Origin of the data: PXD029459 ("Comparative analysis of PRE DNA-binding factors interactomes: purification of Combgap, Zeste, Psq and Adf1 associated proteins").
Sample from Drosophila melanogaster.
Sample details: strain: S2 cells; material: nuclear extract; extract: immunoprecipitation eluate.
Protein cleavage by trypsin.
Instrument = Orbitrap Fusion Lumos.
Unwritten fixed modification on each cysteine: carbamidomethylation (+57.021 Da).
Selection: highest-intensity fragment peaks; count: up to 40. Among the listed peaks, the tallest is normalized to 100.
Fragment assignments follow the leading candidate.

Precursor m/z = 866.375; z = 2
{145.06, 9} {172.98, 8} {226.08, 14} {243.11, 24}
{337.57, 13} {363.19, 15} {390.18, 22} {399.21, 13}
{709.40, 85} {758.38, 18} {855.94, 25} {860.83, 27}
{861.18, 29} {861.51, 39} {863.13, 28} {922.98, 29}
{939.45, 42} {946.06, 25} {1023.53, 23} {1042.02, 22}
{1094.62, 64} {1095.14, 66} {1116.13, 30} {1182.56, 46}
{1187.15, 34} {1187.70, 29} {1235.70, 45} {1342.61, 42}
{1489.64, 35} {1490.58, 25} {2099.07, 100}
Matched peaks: {"y3": 363.19, "y8": 939.45, "y10": 1182.56, "y11": 1342.61, "y12": 1489.64, "b2": 243.11, "b3": 390.18, "y7-H2O": 758.38, "b2-NH3": 226.08}
Best match: NQFCGWYDANLSEK
Probability: 0.90
Modifications: only the fixed ones
Chemical formula: C76H106N20O25S
Theoretical neutral mass: 1730.7359 Da
Matched intensity: 25%
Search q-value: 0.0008
Order not fixed by the main ion series: N1-Q2, G5-W6, Y7-L11, S12-K14